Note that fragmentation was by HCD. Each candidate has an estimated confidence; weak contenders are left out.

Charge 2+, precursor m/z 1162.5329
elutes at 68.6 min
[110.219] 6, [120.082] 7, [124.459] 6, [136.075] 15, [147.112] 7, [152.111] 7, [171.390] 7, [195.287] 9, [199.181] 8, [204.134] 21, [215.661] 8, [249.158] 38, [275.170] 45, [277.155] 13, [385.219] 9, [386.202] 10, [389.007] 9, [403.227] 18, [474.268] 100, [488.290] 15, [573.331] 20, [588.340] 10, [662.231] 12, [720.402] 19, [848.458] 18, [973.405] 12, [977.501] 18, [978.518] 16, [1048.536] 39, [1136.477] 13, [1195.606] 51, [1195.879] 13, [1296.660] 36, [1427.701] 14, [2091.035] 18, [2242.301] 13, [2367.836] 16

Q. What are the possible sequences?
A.
* YIAGTM[+15.9949]EDMTFAEQFVAQAGK 95%

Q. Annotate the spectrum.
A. imm. F = 120.082, imm. Y = 136.075, y1 = 147.112, y2 = 204.134, a2 = 249.158, y3 = 275.170, b2 = 277.155, y4-H2O = 385.219, y4-NH3 = 386.202, y4 = 403.227, y5 = 474.268, y6 = 573.331, y7 = 720.402, y8 = 848.458, y9 = 977.501, y10 = 1048.536, y11 = 1195.606, y12 = 1296.660, y13 = 1427.701

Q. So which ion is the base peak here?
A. The peak at m/z 474.268 belongs to y5, i.e. the last 5 residues (AQAGK), charge 1+.

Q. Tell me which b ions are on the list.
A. b2.

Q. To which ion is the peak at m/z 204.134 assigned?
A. The m/z 204.134 peak is y2, meaning the last 2 residues (GK), charge 1+.

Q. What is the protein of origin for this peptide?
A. 11-beta-hydroxysteroid dehydrogenase 1 (HSD11B1, P28845), residues 88 to 108.